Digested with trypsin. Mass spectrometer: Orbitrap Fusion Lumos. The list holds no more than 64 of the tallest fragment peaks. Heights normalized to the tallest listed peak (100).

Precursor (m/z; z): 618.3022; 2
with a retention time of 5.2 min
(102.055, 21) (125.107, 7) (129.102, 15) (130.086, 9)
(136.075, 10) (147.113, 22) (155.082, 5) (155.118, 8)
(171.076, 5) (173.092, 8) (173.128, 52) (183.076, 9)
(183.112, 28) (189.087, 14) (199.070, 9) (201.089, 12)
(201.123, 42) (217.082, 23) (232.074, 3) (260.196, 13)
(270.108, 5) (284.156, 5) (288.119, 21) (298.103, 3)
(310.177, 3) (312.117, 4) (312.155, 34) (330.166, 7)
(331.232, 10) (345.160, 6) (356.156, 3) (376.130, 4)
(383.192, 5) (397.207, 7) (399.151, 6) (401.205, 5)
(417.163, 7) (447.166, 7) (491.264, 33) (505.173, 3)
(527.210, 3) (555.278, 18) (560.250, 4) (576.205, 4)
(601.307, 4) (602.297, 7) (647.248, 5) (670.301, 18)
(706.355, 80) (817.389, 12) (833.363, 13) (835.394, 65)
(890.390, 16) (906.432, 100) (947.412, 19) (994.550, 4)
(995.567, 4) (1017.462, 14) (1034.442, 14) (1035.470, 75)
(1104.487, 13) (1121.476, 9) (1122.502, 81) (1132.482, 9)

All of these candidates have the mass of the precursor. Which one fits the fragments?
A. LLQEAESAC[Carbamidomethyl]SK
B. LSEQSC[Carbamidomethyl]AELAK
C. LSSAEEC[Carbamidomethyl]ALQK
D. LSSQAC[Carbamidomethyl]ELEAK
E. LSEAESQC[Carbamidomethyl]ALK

Best fit: E

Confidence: secure, 99%
Ions assigned: 102.055 -> immonium E; 129.102 -> y1-H2O+; 130.086 -> y1-NH3+; 147.113 -> y1+; 173.092 -> int. EA-CO; 173.128 -> a2+; 183.076 -> int. EA-H2O; 183.112 -> b2-H2O+; 189.087 -> int. SE-CO; 199.070 -> int. SE-H2O; 201.089 -> int. EA; 201.123 -> b2+; 217.082 -> int. SE; 232.074 -> int. C[Carbamidomethyl]A; 260.196 -> y2+; 270.108 -> int. SEA-H2O; 288.119 -> int. SEA; 312.155 -> b3-H2O+; 330.166 -> b3+; 331.232 -> y3+; 345.160 -> int. C[Carbamidomethyl]AL; 376.130 -> int. SQC[Carbamidomethyl]; 383.192 -> b4-H2O+; 401.205 -> b4+; 417.163 -> int. SEAE; 447.166 -> int. SQC[Carbamidomethyl]A; 491.264 -> y4+; 505.173 -> int. ESQC[Carbamidomethyl]; 602.297 -> y5-NH3+; 706.355 -> y6+; 817.389 -> y7-H2O+; 835.394 -> y7+; 906.432 -> y8+; 1017.462 -> y9-H2O+; 1035.470 -> y9+; 1104.487 -> y10-H2O+; 1122.502 -> y10+